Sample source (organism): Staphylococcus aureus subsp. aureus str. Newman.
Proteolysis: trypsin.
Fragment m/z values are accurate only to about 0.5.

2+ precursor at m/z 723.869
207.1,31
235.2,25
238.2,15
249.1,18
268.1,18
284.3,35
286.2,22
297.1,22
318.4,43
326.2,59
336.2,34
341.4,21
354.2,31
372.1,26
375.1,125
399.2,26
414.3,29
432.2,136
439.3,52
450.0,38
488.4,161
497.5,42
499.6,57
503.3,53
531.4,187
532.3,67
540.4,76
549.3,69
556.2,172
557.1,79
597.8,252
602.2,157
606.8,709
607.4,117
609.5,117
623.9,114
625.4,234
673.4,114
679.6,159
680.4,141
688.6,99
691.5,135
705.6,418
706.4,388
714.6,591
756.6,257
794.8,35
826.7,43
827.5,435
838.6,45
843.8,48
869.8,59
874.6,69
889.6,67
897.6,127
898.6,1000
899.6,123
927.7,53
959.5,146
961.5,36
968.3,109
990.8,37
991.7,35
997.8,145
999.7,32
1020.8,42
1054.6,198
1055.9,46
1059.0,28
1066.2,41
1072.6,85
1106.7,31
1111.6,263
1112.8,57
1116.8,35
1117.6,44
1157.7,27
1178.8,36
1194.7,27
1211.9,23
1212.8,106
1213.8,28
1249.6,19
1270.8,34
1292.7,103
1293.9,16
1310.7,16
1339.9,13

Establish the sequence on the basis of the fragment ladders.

The precursor ion (m/z 723.869, charge 2+) has a neutral mass of 1445.723 Da.

The y series goes from the C-terminus, and its starting value is water plus a proton (19.018):
y(n) 488.4: +469.4 = a gap, not read here
y(n) 625.4: +137.0 = H
y(n) 756.6: +131.2 = M
y(n) 827.5: +70.9 = A
y(n) 898.6: +71.1 = A
y(n) 997.8: +99.2 = V
y(n) 1054.6: +56.8 = G
y(n) 1111.6: +57.0 = G
y(n) 1212.8: +101.2 = T
What is left from the last y ion to MH+: 233.9 = a mass that would fit A + Y, or F + S, or H + P, or M(+15.99) + S

Starting from a proton (1.007), the b series reads from the N-terminus:
b2 235.2: +234.2 = a mass that would fit A + Y, or F + S, or H + P, or M(+15.99) + S
b3 336.2: +101.0 = T
b(n) 549.3: +213.1 = a mass that would fit G + R, or N + V
b(n) 691.5: +142.2 = tentatively A + A
b(n) 959.5: +268.0 = a mass that would fit H + M
b(n) 1072.6: +113.1 = L/I
b(n) 1292.7: +220.1 = a mass that would fit G + Y
Subtract the last b ion from the whole peptide (MH+, less water): 136.0 = a gap, not read here

Together the steps give <gap 234.2>TGGVAAMHL<gap 220.1><gap 136.0>, with each open stretch written as its mass. L is written for L/I.

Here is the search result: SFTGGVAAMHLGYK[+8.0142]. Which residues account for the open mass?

- SF: calculated 234.100, observed 234.2
- GY: calculated 220.085, observed 220.1
- K[+8.0142]: calculated 136.109, observed 136.0
Peptide mass: 1445.722 Da (calculated).

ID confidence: 0.99
Peaks accounted for: a2 207.1; b2 235.2; b3 336.2; y3 or b4-H2O 375.1; y7 2+ 414.3; b5-H2O 432.2; y4 488.4; b6-H2O 531.4; b6 549.3; y12 2+ 606.8; y5-H2O 607.4; y5 625.4; b8-H2O 673.4; b8 691.5; prec-H2O 2+ 714.6; y6 756.6; y7 827.5; y8 898.6; y8 isotope 899.6; b10 959.5; y9 997.8; y10 1054.6; b11 1072.6; y11 1111.6; y11 isotope 1112.8; y12-H2O 1194.7; y12 1212.8; y12 isotope 1213.8; b13 1292.7